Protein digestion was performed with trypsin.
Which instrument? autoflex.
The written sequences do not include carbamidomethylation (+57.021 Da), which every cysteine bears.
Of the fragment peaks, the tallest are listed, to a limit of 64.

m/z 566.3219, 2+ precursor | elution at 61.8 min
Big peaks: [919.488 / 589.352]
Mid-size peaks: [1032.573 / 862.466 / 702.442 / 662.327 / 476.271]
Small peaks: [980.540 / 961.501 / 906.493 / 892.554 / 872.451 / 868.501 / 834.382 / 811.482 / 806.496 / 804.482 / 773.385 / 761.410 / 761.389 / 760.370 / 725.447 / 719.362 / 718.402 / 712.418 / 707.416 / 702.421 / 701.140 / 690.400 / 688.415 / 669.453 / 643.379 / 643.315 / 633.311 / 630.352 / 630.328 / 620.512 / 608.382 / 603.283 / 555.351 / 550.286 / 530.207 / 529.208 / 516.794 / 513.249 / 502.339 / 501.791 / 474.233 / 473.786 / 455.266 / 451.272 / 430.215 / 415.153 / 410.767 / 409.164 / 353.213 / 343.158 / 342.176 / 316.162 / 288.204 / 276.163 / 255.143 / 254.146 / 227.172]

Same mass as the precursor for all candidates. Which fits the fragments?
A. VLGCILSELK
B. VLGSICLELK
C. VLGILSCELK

A

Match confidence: very high
Peaks accounted for: 476.271 -> y4+, 589.352 -> y5+, 702.442 -> y6+, 862.466 -> y7+, 919.488 -> y8+, 1032.573 -> y9+, 516.794 -> y9++, 430.215 -> b4+, 872.451 -> b8+